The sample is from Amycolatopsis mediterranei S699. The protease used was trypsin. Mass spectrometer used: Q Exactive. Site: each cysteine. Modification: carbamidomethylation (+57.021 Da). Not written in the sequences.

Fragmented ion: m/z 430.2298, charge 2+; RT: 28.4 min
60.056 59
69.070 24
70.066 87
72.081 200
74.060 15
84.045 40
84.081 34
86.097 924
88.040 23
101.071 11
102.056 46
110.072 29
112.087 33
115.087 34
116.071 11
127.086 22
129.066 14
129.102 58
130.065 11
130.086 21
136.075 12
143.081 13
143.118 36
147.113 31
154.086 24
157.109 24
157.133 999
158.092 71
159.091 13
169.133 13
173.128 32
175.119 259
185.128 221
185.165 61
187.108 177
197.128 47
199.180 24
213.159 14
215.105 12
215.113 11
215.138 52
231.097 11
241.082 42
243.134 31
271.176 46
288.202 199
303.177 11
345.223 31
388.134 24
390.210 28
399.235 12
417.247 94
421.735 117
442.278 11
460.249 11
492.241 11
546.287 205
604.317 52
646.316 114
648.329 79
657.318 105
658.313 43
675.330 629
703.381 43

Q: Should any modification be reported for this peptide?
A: Modifications to report: none.

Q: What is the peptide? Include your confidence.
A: AIEEEIR, 0.99

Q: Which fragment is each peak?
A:
84.045: imm(E-H2O)
86.097: imm(L/I)
102.056: imm(E)
112.087: imm(R-NH3)
157.109: y1-H2O
157.133: a2
158.092: y1-NH3
175.119: y1
185.128: b2
215.138: int IE-CO
243.134: int IE
271.176: y2-NH3
288.202: y2
388.134: int EEE
399.235: y3-H2O
417.247: y3
546.287: y4
657.318: y5-H2O
675.330: y5

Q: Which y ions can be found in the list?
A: y1, y2, y3, y4 and y5.